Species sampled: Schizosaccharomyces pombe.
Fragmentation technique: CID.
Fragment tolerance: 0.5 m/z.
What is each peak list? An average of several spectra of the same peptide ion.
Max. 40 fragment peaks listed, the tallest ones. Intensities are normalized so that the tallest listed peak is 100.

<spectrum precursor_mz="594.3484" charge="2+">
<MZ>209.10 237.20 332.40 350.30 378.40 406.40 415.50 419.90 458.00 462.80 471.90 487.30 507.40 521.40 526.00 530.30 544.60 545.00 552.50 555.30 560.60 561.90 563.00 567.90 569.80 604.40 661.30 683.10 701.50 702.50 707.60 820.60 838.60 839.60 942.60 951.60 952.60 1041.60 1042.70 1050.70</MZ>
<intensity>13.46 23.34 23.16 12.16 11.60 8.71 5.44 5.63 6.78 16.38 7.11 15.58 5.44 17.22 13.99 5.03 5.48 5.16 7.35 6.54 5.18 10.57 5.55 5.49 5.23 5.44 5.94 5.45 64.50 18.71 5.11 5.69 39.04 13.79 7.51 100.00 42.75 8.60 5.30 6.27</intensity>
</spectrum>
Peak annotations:
a2+	209.10
b2+	237.20
b3-H2O+	332.40
b3+	350.30
b8-H2O++	406.40
y8++	419.90
b9-H2O++	462.80
b9++	471.90
b4+	487.30
b10++	521.40
y10++	526.00
y5-NH3+	530.30
y6+	604.40
y7+	701.50
y7+ 13C	702.50
y8-H2O+	820.60
y8+	838.60
y8+ 13C	839.60
b9+	942.60
y9+	951.60
y9+ 13C	952.60
b10+	1041.60
b10+ 13C	1042.70
y10+	1050.70
Sequence: HVIHPGTSIVK, toss-up, 50%; or HVIHPGTSLVK, toss-up, 50%
These differ only by I and L, which have the same mass.